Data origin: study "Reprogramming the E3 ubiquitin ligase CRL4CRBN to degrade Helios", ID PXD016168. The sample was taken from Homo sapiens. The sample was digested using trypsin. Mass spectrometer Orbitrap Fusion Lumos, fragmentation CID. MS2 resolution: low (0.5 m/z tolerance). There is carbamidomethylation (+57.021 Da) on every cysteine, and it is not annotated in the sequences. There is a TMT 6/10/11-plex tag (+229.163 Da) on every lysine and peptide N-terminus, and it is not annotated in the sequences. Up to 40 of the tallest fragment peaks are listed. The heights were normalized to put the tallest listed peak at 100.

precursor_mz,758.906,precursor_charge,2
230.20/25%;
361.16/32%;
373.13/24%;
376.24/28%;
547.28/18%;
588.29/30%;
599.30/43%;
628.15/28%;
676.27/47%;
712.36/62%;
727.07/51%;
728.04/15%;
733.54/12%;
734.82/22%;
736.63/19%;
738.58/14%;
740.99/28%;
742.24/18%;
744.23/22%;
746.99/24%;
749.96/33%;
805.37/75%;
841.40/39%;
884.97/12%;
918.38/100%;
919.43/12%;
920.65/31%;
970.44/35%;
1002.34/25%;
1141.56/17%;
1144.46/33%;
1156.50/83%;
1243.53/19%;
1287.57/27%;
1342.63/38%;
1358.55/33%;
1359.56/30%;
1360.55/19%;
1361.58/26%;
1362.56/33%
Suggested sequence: MWEELPEVVR
Certainty: very high
Elemental formula: C66[13C]4H110N15[15N]O19S
Share of listed intensity explained: 54%
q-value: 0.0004
Taxon: Homo sapiens
Neutral mass: 1515.797 Da
Stretches of unproven order: P6-E7
Matched peaks:
230.20/25% = unassigned;
361.16/32% = b_1+;
373.13/24% = y_3+;
376.24/28% = unassigned;
547.28/18% = b_2+;
588.29/30% = unassigned;
599.30/43% = y_5+;
628.15/28% = unassigned;
676.27/47% = b_3+;
712.36/62% = y_6+;
727.07/51% = unassigned;
728.04/15% = unassigned;
733.54/12% = unassigned;
734.82/22% = unassigned;
736.63/19% = unassigned;
738.58/14% = unassigned;
740.99/28% = unassigned;
742.24/18% = unassigned;
744.23/22% = unassigned;
746.99/24% = unassigned;
749.96/33% = precursor-H2O++;
805.37/75% = b_4+;
841.40/39% = y_7+;
884.97/12% = unassigned;
918.38/100% = b_5+;
919.43/12% = b_5+ isotope;
920.65/31% = unassigned;
970.44/35% = y_8+;
1002.34/25% = unassigned;
1141.56/17% = unassigned;
1144.46/33% = b_7+;
1156.50/83% = y_9+;
1243.53/19% = b_8+;
1287.57/27% = unassigned;
1342.63/38% = b_9+;
1358.55/33% = unassigned;
1359.56/30% = unassigned;
1360.55/19% = unassigned;
1361.58/26% = unassigned;
1362.56/33% = unassigned